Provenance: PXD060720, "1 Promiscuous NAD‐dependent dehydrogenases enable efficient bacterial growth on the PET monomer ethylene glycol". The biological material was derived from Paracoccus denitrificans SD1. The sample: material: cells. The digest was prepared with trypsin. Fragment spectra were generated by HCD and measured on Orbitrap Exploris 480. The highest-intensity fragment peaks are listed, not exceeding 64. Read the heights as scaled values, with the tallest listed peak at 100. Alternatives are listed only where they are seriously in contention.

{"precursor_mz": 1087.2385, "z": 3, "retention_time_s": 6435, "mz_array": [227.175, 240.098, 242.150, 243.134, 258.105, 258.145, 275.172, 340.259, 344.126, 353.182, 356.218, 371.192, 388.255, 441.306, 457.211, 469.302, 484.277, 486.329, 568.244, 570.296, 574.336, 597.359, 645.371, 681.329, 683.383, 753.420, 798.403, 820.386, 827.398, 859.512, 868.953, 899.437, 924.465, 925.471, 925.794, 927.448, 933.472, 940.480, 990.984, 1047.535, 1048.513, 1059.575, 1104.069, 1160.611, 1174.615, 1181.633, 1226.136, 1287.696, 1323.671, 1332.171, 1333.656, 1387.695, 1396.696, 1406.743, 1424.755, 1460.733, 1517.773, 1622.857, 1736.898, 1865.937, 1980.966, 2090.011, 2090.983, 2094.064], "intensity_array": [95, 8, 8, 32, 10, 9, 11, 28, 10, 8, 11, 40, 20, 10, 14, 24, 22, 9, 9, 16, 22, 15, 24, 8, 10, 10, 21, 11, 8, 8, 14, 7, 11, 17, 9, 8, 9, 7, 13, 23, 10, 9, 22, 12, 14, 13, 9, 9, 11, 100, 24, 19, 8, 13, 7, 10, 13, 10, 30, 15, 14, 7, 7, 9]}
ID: LLLEQPDMLLLDEPTNHLDAETIAWLQK
Conf.: very high, 99%
Other possibilities: none found
PTMs: none; Formula: C147H235N35O46S; Monoisotopic mass: 3258.6846 Da; Mass error: +2.8 ppm; Intensity explained: 78%; Bonds covered: 20 of 27; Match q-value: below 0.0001; Source protein: Energy-dependent translational throttle protein EttA (ettA, A1B3K6); Location: 172-199; Stretches of unproven order: P6-D7, P14-N16, A20-E21, T22-I23, Q27-K28
Peak assignments:
mz,ion
275.172,y2
388.255,y3
574.336,y4
645.371,y5
859.512,y7
1059.575,y9
1174.615,y10
1287.696,y11
1424.755,y12
1736.898,y15
868.953,y15++
1865.937,y16
933.472,y16++
1980.966,y17
990.984,y17++
2094.064,y18
1047.535,y18++
1104.069,y19++
1160.611,y20++
1226.136,y21++
1332.171,y23++
1460.733,y25++
227.175,b2
340.259,b3
469.302,b4
597.359,b5
940.480,b8
258.145,y2-NH3
1406.743,y12-H2O
924.465,y16-H2O++
1323.671,y23-NH3++
1387.695,y24-NH3++
441.306,a4
242.150,internal-LQ
243.134,internal-LE
344.126,internal-PDM
353.182,internal-LEQ-H2O
356.218,internal-LLE
371.192,internal-LEQ
457.211,internal-PDML
484.277,internal-LLEQ
570.296,internal-PDMLL
683.383,internal-PDMLLL